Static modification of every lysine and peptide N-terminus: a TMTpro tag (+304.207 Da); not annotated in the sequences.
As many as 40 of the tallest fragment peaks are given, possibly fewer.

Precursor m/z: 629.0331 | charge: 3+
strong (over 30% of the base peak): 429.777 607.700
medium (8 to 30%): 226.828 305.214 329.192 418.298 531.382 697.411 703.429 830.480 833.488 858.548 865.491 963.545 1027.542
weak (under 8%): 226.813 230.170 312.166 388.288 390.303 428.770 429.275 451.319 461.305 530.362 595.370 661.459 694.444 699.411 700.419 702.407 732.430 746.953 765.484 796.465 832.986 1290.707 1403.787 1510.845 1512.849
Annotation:
| m/z | ion |
|---|---|
| 305.214 | whole tag |
| 312.166 | y3-NH3 |
| 329.192 | y3 |
| 390.303 | a1 |
| 418.298 | b1 |
| 429.777 | y5^2 |
| 530.362 | int(PK) |
| 531.382 | b2 |
| 607.700 | p-CH4SO^3 |
| 694.444 | b3 |
| 765.484 | b4 |
| 858.548 | y5 |
| 963.545 | b6-CH4SO |
| 1027.542 | b6 |
| 1290.707 | y9-CH4SO |
| 1403.787 | y10-CH4SO |
What it could be:
  IIYAM(ox)DPKPGR 99%
Modified residues: oxidation on M5
Formula: C73[13C]14H143N17[15N]4O22S
Calculated mass: 1884.0788 Da
Explained intensity: 64%
Cleavages seen: 6 of 10
Source protein: RNA polymerase sigma-54 factor (rpoN, Q6MPK9)
Observed mass: 1884.077 Da

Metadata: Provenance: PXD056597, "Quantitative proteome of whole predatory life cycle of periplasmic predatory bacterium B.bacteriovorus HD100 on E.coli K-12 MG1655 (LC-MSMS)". Species: Bdellovibrio bacteriovorus HD100. The sample: strain: HD100 and K-12 MG1655; material: cell pellet; genotype: wild type; medium: Ca/HEPES buffer. The digestion used trypsin. The mass spectrometer was Orbitrap Fusion Lumos.